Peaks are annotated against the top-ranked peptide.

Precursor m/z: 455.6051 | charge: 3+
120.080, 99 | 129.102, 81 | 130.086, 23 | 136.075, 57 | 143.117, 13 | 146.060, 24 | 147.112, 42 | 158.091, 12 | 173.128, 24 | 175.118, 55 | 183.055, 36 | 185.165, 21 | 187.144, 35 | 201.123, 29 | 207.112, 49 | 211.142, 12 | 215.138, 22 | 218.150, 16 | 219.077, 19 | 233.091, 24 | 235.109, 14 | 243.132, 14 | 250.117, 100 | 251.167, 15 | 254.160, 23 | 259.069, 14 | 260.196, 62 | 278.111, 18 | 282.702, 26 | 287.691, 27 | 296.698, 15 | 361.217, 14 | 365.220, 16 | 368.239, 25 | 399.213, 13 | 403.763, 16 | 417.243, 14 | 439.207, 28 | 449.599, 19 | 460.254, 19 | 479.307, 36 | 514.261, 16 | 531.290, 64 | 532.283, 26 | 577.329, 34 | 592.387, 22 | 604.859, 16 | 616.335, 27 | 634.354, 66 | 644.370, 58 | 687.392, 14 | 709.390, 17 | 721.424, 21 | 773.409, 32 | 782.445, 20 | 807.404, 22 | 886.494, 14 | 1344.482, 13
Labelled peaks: 175.118 y1+, 417.243 y3+, 531.290 y4+, 644.370 y5+, 773.409 y6+, 886.494 y7+, 604.859 y10++, 254.160 b2+, 479.307 b4+, 592.387 b5+, 296.698 b5++, 721.424 b6+, 361.217 b6++, 158.091 y1-NH3+, 514.261 y4-NH3+, 287.691 b5-H2O++, 449.599 prec-H2O+++
Possible identities: {"RPPKLELNLER": "99%"}
Modified residues: none
Chemical formula: C60H105N19O17
Error: -0.1 ppm
Share of listed intensity explained: 27%
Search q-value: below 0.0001

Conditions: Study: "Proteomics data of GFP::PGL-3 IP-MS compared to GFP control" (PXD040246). Taxon: Caenorhabditis elegans. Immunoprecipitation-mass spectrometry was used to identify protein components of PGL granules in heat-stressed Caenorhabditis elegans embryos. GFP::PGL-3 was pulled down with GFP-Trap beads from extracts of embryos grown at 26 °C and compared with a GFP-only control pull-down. Proteolytic enzyme: trypsin. Measured on Orbitrap Exploris 480 (HCD).